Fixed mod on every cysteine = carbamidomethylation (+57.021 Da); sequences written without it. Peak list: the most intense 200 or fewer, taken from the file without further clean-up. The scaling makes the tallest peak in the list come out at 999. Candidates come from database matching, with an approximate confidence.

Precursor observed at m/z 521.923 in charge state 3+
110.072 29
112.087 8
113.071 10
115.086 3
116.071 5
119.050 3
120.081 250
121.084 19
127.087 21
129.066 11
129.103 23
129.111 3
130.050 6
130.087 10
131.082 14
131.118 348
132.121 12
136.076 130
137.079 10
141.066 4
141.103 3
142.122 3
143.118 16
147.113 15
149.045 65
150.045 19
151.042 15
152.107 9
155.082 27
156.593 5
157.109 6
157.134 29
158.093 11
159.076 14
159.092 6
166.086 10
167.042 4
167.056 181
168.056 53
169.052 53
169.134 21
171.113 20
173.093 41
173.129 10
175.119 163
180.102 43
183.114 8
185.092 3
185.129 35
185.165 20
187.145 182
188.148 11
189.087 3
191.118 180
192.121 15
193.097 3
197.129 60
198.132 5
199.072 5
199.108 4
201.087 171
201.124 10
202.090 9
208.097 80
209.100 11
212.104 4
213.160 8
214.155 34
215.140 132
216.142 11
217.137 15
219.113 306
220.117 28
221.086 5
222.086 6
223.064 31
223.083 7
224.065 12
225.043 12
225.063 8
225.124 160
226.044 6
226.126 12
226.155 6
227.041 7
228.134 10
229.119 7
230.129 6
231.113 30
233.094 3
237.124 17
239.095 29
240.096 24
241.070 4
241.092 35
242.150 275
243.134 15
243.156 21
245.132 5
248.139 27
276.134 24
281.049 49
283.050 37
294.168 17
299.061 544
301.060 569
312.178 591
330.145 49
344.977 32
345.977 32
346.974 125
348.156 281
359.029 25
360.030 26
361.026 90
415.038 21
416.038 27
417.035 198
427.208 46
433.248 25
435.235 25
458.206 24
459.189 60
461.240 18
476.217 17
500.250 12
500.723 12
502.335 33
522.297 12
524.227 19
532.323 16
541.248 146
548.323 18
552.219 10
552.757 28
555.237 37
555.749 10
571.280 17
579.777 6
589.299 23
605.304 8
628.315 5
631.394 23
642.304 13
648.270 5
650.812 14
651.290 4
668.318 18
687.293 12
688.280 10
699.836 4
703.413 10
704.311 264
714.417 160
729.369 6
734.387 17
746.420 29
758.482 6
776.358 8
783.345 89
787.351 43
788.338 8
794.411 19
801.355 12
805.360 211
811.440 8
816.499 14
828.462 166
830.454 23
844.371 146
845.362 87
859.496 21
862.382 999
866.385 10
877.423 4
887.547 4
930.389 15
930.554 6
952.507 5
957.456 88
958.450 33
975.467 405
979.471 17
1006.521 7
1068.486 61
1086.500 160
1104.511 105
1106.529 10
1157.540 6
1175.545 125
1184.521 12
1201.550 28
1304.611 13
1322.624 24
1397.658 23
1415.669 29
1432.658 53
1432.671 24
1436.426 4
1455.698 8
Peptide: LQFAEIGTYNDHR
Posterior probability: 99%
Elemental formula: C69H102N20O22
Share of listed intensity explained: 56%
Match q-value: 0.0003
Source protein: 3-phosphoshikimate 1-carboxyvinyltransferase (aroA, A0AAW6S159)
Protein positions: 374-386
Taxon: Enterobacter cloacae
Observed mass: 1562.747 Da
Peaks accounted for: imm. H 110.072, imm. R-NH3 112.087, imm. F 120.081, imm. F M+1 121.084, internal-GT-CO 131.082, imm. Y 136.076, imm. Y M+1 137.079, internal-GT-H2O 141.066, internal-IG-CO 143.118, y(2)^2 156.593, y(1)-H2O 157.109, y(1)-NH3 158.093, internal-GT 159.076, internal-IG 171.113, internal-AE-CO 173.093, y(1) 175.119, internal-FA-CO 191.118, internal-FA-CO M+1 192.121, internal-AE 201.087, internal-AE M+1 202.090, a(2) 214.155, internal-EI-CO 215.140, internal-EI-CO M+1 216.142, internal-FA 219.113, internal-FA M+1 220.117, b(2)-NH3 225.124, b(2)-NH3 M+1 226.126, b(2) 242.150, internal-EI 243.134, b(2) M+1 243.156, internal-QF-CO 248.139, internal-QF 276.134, y(2)-H2O 294.168, y(2) 312.178, internal-FAE-H2O 330.145, internal-FAE 348.156, y(3) 427.208, internal-FAEI 461.240, internal-QFAE 476.217, y(4)-NH3 524.227, y(4) 541.248, y(9)^2 552.757, b(5) 589.299, y(5) 704.311, y(6)-H2O 787.351, y(6)-NH3 788.338, y(6) 805.360, y(7)-H2O 844.371, y(7)-NH3 845.362, y(7) 862.382, y(8)-H2O 957.456, y(8) 975.467, y(9)-H2O 1086.500, y(9) 1104.511, y(10)-H2O 1157.540, y(10) 1175.545, y(11)-H2O 1304.611, y(11) 1322.624, y(12)-H2O 1432.658

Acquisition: Sample organism: Enterobacter cloacae. Conditions of this sample: strain: ATCC 23355; material: cell lysate; extract: streptavidin enrichment of click-labelled proteins. Proteins were subjected to digestion with trypsin. The peptides were measured on Q Exactive Plus. These are deconvoluted peaks, so an ion of higher charge, the precursor included, can appear at its 1+ m/z.